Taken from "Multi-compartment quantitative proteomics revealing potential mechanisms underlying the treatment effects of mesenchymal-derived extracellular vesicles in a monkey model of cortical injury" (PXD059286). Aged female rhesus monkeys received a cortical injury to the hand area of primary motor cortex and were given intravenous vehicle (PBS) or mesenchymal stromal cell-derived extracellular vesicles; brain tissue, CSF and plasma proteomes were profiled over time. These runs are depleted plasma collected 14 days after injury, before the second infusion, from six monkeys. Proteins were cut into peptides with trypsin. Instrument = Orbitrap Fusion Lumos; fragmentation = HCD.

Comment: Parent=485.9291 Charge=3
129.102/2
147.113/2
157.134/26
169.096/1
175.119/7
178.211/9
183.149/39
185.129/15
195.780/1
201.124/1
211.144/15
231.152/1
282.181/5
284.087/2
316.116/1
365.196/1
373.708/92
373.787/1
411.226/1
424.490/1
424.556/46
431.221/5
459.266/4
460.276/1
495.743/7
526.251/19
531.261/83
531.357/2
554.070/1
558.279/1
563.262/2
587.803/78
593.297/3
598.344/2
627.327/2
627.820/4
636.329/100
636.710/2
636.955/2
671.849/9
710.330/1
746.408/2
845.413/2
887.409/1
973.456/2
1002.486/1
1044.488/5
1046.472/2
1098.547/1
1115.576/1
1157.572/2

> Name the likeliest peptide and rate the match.
1. LAPLAEDMRGNLR	99%

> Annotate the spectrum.
157.134: a2, 169.096: internal-AP, 175.119: y1, 183.149: internal-PL-CO, 185.129: b2, 211.144: internal-PL, 282.181: b3, 316.116: internal-AED, 365.196: y6-NH3++, 373.708: y6++, 411.226: internal-PLAE, 424.556: y11+++, 431.221: y7++, 459.266: y4, 495.743: y8++, 526.251: internal-PLAED, 531.261: y9++, 587.803: y10++, 598.344: y5-NH3, 627.327: y11-H2O++, 627.820: y11-NH3++, 636.329: y11++, 671.849: y12++, 746.408: y6, 973.456: y8-NH3, 1044.488: y9-NH3, 1157.572: y10-NH3